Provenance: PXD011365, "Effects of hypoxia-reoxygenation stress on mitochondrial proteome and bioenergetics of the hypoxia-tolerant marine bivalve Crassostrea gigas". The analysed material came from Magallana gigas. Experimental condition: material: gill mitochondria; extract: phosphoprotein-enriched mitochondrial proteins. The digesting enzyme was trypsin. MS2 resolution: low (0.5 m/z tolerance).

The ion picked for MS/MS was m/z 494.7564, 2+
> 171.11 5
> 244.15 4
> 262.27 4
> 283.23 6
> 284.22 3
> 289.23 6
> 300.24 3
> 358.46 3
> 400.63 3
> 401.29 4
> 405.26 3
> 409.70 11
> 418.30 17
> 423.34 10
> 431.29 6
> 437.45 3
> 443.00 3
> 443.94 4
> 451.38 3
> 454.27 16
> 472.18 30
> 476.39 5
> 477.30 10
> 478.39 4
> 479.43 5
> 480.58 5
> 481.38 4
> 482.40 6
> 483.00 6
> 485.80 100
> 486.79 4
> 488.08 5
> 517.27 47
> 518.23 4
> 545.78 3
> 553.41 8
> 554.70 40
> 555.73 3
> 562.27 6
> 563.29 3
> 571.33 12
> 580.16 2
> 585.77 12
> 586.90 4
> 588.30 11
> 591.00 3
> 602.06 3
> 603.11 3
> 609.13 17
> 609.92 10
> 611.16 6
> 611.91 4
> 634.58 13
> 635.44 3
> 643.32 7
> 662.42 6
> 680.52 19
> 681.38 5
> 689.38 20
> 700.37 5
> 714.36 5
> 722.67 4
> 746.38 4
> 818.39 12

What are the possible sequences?
GIETAVENR
Estimated probability: 0.99

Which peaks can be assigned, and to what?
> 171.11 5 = b2
> 244.15 4 = unassigned
> 262.27 4 = unassigned
> 283.23 6 = unassigned
> 284.22 3 = unassigned
> 289.23 6 = y2
> 300.24 3 = b3
> 358.46 3 = unassigned
> 400.63 3 = unassigned
> 401.29 4 = unassigned
> 405.26 3 = unassigned
> 409.70 11 = y7^2
> 418.30 17 = y3
> 423.34 10 = unassigned
> 431.29 6 = unassigned
> 437.45 3 = unassigned
> 443.00 3 = unassigned
> 443.94 4 = unassigned
> 451.38 3 = unassigned
> 454.27 16 = b5-18
> 472.18 30 = b5
> 476.39 5 = unassigned
> 477.30 10 = unassigned
> 478.39 4 = unassigned
> 479.43 5 = unassigned
> 480.58 5 = unassigned
> 481.38 4 = unassigned
> 482.40 6 = unassigned
> 483.00 6 = unassigned
> 485.80 100 = precursor-18^2
> 486.79 4 = unassigned
> 488.08 5 = unassigned
> 517.27 47 = y4
> 518.23 4 = y4 iso1
> 545.78 3 = unassigned
> 553.41 8 = unassigned
> 554.70 40 = unassigned
> 555.73 3 = unassigned
> 562.27 6 = unassigned
> 563.29 3 = unassigned
> 571.33 12 = b6
> 580.16 2 = unassigned
> 585.77 12 = unassigned
> 586.90 4 = unassigned
> 588.30 11 = y5
> 591.00 3 = unassigned
> 602.06 3 = unassigned
> 603.11 3 = unassigned
> 609.13 17 = unassigned
> 609.92 10 = unassigned
> 611.16 6 = unassigned
> 611.91 4 = unassigned
> 634.58 13 = unassigned
> 635.44 3 = unassigned
> 643.32 7 = unassigned
> 662.42 6 = unassigned
> 680.52 19 = unassigned
> 681.38 5 = unassigned
> 689.38 20 = y6
> 700.37 5 = b7
> 714.36 5 = unassigned
> 722.67 4 = unassigned
> 746.38 4 = unassigned
> 818.39 12 = y7

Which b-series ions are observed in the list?
b2, b3, b5, b6 and b7.

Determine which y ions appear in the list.
y2, y3, y4, y5, y6 and y7.

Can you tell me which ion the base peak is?
Ion: precursor-18^2. m/z: 485.80. Corresponds to the whole peptide after loss of water.

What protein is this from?
MICOS complex subunit MIC60 (A0A8W8IMY3), residues 478 to 486 (not unique: other genes encoding it, 4).